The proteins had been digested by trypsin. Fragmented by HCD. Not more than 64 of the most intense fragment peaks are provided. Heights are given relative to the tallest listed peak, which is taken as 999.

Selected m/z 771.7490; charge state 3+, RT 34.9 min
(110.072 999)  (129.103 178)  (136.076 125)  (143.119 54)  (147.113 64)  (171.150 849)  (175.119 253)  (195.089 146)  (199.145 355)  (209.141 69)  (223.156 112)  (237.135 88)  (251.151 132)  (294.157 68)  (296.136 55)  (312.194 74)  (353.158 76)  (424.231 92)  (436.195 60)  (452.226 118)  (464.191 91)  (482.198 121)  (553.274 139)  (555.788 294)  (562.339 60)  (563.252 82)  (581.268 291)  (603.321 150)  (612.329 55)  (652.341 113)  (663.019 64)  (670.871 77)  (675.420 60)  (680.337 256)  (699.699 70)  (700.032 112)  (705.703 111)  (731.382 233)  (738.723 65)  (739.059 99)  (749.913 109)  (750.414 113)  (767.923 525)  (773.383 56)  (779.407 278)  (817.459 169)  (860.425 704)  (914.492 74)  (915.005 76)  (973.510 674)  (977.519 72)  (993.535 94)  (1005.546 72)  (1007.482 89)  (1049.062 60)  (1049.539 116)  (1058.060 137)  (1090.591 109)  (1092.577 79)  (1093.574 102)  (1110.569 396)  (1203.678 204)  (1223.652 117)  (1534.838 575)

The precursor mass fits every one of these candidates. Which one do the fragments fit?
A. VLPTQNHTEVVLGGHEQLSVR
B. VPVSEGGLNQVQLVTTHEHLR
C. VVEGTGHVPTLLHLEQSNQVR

Candidate C.

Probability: 0.99
Assigned peaks: immonium H at 110.072 | a2 at 171.150 | y1 at 175.119 | int. GH at 195.089 | b2 at 199.145 | int. HV-CO at 209.141 | int. LH-CO at 223.156 | int. HV at 237.135 | int. LH at 251.151 | int. GHV at 294.157 | int. TGH at 296.136 | int. PTL at 312.194 | int. GTGH at 353.158 | y9^2+ at 555.788 | int. PTLLH at 562.339 | y5 at 603.321 | y10^2+ at 612.329 | a7 at 652.341 | b13^2+ at 670.871 | int. PTLLHL at 675.420 | b7 at 680.337 | y19^3+ at 705.703 | y6 at 731.382 | y20^3+ at 738.723 | y20^3+ isotope at 739.059 | y13^2+ at 767.923 | b8 at 779.407 | y14^2+ at 817.459 | y7 at 860.425 | y16^2+ at 914.492 | y8 at 973.510 | y18^2+ at 993.535 | y19-NH3^2+ at 1049.539 | y19^2+ at 1058.060 | b11 at 1090.591 | y9 at 1110.569 | b12 at 1203.678 | y10 at 1223.652 | y13 at 1534.838